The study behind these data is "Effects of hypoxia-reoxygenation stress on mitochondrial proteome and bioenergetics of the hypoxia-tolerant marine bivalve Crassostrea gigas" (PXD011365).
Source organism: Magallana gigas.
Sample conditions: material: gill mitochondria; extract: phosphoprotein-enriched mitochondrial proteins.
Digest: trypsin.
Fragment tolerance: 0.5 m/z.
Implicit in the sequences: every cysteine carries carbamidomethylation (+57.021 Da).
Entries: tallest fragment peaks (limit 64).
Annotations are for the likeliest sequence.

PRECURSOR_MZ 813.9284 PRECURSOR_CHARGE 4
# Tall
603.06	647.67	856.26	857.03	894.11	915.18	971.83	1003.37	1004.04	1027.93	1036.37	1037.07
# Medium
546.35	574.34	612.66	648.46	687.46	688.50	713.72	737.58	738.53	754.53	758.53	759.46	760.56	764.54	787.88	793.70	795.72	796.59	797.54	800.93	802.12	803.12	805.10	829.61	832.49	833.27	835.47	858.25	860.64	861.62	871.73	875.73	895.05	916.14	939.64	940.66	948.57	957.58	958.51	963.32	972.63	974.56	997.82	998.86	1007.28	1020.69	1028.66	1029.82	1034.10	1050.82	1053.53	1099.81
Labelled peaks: y(18)(2+) (971.83), y(17)(2+) (915.18), y(19)(2+) (1007.28), y(7) (758.53), y(20)(2+) (1050.82), b(8)-NH3 (835.47), y(6) (687.46), y(5) (574.34), y(8) (829.61), y(9) (957.58), b(7) (737.58), y(7) 13C (759.46)
Proposed sequence: NPSILVLDEATSALDAESEQIVQAALDNVVK
Estimated probability: 0.90
Next best: none in contention
Modified residues: none
Formula: C140H234N36O52
Calculated mass: 3251.6773 Da
Explained intensity: 20%
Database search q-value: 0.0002
Order taken from the database: N1-L7, D8-T11, D15-V22, D27-K31